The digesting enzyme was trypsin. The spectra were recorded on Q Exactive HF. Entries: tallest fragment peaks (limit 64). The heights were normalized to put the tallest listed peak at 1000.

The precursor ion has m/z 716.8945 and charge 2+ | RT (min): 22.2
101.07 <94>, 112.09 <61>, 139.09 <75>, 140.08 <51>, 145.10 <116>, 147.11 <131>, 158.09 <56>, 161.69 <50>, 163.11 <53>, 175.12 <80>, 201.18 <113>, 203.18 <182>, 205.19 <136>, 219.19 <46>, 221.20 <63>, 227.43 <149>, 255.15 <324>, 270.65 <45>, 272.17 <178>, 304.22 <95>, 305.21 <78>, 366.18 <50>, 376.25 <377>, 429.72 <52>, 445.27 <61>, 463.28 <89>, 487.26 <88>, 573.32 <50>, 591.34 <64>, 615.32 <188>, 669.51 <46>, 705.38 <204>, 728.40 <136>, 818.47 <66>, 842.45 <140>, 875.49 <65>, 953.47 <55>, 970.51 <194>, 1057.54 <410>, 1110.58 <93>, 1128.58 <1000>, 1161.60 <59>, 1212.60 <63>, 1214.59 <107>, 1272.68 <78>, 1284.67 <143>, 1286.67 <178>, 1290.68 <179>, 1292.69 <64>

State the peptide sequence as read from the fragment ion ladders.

The precursor sits at m/z 716.8945 with charge 2+, so the neutral mass is 1431.774 Da.

y series | from C-terminus | start H2O + H+ (19.018):
y1 175.12: +156.10 = R
y2 272.17: +97.05 = P
y4 487.26: +215.09 = a gap, perhaps N + T, or Q + S
y? 615.32: +128.06 = a gap, perhaps Q, or A + G
y? 728.40: +113.08 = L/I
y? 842.45: +114.05 = N
y? 970.51: +128.06 = Q
y? 1057.54: +87.03 = S
From: last y ion; to: whole peptide (MH+); difference: 375.24 = A with the terminal +304.21

b series, read from the N-terminus, starting from a proton (1.007):
b1 376.25: +375.24 = A with the terminal +304.21
b2 463.28: +87.03 = S
b3 591.34: +128.06 = Q
b4 705.38: +114.04 = N
b5 818.47: +113.09 = L/I
b6 875.49: +57.02 = G
b? 1161.60: +286.11 = an unread stretch
How far from the last b ion to MH+ minus water? 253.17 = a gap, perhaps P + R

Across the two ladders, b 875.49 to the complement of y 487.26: 71.04 = A

The steps fix (itraq8)-ASQNLGA(215.09 Da)PR, where a mass stands for residues that they leave open. L stands for leucine or isoleucine, which have the same mass.

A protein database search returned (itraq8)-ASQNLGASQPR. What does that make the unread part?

SQ weighs 215.091, for the gap of 215.09.
Total: 1431.774 Da calculated, 1431.774 Da from the precursor.

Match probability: 99%
Fragment assignments: y_10 (1057.54); b_1 (376.25); y_2-NH3 (255.15); b_4 (705.38); y_9 (970.51); y_6 (615.32); y_2 (272.17); y_8 (842.45); y_7 (728.40); imm(Q) (101.07); b_2 (463.28); y_4 (487.26); y_1 (175.12); cleaved tag (305.21); b_5 (818.47); b_6 (875.49); b_3 (591.34); b_2-H2O (445.27); imm(R-NH3) (112.09); b_9 (1161.60); y_1-NH3 (158.09); y_9-NH3 (953.47); b_3-H2O (573.32); y_5-H2O^2 (270.65)